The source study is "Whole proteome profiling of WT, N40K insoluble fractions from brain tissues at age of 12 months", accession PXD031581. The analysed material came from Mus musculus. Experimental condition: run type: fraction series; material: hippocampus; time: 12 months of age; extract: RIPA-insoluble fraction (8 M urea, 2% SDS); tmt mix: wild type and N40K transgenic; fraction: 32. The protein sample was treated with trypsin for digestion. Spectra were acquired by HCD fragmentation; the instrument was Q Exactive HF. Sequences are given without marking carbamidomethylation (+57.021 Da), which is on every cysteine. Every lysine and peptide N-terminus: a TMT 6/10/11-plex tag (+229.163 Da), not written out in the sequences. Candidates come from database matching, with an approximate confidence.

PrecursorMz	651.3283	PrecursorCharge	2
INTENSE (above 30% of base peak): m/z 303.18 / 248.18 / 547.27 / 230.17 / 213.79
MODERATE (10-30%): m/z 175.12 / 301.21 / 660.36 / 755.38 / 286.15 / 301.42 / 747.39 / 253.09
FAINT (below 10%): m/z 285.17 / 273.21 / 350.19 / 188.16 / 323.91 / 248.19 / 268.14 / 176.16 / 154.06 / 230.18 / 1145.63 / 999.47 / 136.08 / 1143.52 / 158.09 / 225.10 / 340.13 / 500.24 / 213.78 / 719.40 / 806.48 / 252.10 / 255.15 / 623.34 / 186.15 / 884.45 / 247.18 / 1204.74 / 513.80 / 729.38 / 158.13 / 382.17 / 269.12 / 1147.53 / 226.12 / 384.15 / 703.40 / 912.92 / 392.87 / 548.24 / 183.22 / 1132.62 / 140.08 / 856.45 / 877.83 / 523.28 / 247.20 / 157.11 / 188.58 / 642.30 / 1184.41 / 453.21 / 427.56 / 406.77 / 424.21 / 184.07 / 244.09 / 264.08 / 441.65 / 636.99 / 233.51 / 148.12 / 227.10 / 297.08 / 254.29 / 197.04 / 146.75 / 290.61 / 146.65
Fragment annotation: y1-18 = 157.11 | y1-17 = 158.09 | y1 = 175.12 | int SH = 225.10 | cleaved tag = 230.17 | int DQ = 244.09 | int HD = 253.09 | a1 = 273.21 | y2-18 = 285.17 | y2-17 = 286.15 | b1 = 301.21 | y2 = 303.18 | int SHD = 340.13 | int DLSH = 453.21 | b7^2 = 500.24 | b3 = 547.27 | y5 = 642.30 | b4 = 660.36 | a5 = 719.40 | b5-18 = 729.38 | b5 = 747.39 | y6 = 755.38 | a6 = 856.45 | b6 = 884.45 | b7 = 999.47
Assignment: AMDLSHDQR
Estimated confidence: 99%
Modifications: only the fixed ones; Formula: C50[13C]4H89N16[15N]O18S; Calculated mass: 1300.6397 Da; Precursor error: +1.8 ppm; Cleavages seen: 7 of 8; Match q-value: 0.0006; From protein: Neurobeachin (Nbea, Q9EPN1); Protein positions: 2899-2907; Protein's organism: Mus musculus; Precursor neutral mass: 1300.642 Da; Order not shown by the fragments: M2-D3